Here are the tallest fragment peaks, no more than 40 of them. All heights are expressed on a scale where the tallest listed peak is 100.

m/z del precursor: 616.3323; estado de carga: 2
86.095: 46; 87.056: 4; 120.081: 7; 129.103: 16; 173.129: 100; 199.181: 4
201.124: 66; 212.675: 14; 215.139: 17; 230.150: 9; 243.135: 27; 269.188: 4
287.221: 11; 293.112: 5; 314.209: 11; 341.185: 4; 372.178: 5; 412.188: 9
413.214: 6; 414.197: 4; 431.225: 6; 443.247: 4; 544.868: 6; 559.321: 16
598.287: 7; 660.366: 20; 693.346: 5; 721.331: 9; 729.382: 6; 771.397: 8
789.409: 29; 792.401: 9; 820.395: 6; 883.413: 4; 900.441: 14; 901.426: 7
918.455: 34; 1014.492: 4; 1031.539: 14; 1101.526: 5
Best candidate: SLLEETKQGNL, probability 99%
Modified residues: none | Formula: C52H90N14O20 | Error: +3.6 ppm | Backbone bonds with an ion: 6 of 10 | From protein: Vitamin K-dependent protein S (PROS1, P07225) | Location: 44-54 | Species: Homo sapiens | Observed mass: 1230.650 Da | Stretches of unproven order: S1-L2, Q8-L11
Matched peaks:
a2	173.129
b2	201.124
imm L/I	86.095
y8	918.455
y7	789.409
internal LE	243.135
y6	660.366
internal LE-CO	215.139
y5	559.321
y9	1031.539
y8-H2O	900.441
b3	314.209
internal TK	230.150
y7-H2O	771.397
y8-NH3	901.426
y4-H2O	413.214
y4	431.225
internal LEE	372.178
b4	443.247
y4-NH3	414.197
imm N	87.056

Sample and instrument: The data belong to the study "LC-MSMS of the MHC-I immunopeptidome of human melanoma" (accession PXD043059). The origin of the sample is Homo sapiens. The sample: extract: MHC class I immunoprecipitated peptides. No digest: the peptides were measured without adding a protease. Instrument of acquisition: orbitrap.